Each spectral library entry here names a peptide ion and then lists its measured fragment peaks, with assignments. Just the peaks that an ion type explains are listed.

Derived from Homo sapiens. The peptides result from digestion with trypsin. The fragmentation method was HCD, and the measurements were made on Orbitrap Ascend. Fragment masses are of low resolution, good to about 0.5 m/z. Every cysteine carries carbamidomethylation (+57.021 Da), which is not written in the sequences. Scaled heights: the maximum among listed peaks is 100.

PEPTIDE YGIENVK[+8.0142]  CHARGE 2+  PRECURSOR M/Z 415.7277
  155.1:10 = y1
  193.1:7 = a2
  221.0:8 = b2
  254.1:10 = y2
  351.2:8 = y3-NH3
  368.2:18 = y3
  479.3:17 = y4-H2O
  497.3:26 = y4
  610.4:25 = y5
  667.5:100 = y6
  668.3:5 = y6 isotope
Confidence in the match: confident, 99%

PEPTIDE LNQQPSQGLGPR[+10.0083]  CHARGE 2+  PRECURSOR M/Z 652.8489
  200.1:6 = a2
  339.2:10 = y3 or b3-NH3
  356.2:9 = b3
  466.2:4 = b4-H2O
  484.2:5 = b4
  509.4:7 = y5
  530.3:8 = y10-H2O^2
  637.4:4 = y6
  643.8:4 = prec-H2O^2
  724.5:6 = y7
  803.5:6 = y8-H2O
  821.5:100 = y8
  949.5:17 = y9
  1077.6:10 = y10
Confidence in the match: confident, 99%